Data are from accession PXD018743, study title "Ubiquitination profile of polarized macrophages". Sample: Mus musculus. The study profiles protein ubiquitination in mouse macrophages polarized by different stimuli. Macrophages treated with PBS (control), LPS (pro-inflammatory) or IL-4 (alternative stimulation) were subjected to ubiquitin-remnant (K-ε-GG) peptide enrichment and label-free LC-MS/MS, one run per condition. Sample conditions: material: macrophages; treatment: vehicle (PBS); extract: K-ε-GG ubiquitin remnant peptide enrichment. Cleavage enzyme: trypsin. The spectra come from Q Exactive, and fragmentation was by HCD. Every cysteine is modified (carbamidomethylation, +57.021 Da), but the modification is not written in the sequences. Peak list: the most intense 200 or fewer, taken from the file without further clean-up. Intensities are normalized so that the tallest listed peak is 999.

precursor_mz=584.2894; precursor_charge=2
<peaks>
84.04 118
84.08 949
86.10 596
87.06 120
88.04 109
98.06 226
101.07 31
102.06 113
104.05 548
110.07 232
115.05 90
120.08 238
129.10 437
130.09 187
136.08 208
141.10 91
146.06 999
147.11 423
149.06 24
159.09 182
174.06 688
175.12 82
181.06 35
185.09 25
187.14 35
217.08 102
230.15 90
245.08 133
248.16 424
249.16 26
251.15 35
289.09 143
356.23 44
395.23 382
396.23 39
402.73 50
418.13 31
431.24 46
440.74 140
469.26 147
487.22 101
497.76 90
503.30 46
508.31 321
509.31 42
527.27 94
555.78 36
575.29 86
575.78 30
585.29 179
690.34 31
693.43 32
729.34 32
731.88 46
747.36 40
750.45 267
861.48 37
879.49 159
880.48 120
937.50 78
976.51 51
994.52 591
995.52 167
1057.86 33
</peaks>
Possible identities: {"[Acetyl]-MDEK[GG]LFTK": "99%"}
Chemical formula: C51H82N12O17S; Backbone bonds with an ion: 7 of 7; Protein match: Serine/threonine-protein phosphatase 2A catalytic subunit alpha isoform (Ppp2ca, P63330); Observed mass: 1166.564 Da
Interpreted peaks: imm(E-18) at 84.04, imm(K-17) at 84.08, imm(L/I) at 86.10, imm(D) at 88.04, imm(E) at 102.06, imm(M) at 104.05, imm(F) at 120.08, y1-18 at 129.10, y1-17 at 130.09, a1 at 146.06, y1 at 147.11, b1 at 174.06, int(DE-28) at 217.08, y2-18 at 230.15, int(DE) at 245.08, y2 at 248.16, y2 iso1 at 249.16, b2 at 289.09, int(K[GG]L) at 356.23, y3 at 395.23, y3 iso1 at 396.23, b3 at 418.13, y6-18^2 at 431.24, int(DEK[GG]) at 487.22, y7^2 at 497.76, int(K[GG]LF) at 503.30, y4 at 508.31, y4 iso1 at 509.31, precursor-18^2 at 575.29, y5 at 750.45, y6-18 at 861.48, y6 at 879.49, y7-18 at 976.51, y7 at 994.52, y7 iso1 at 995.52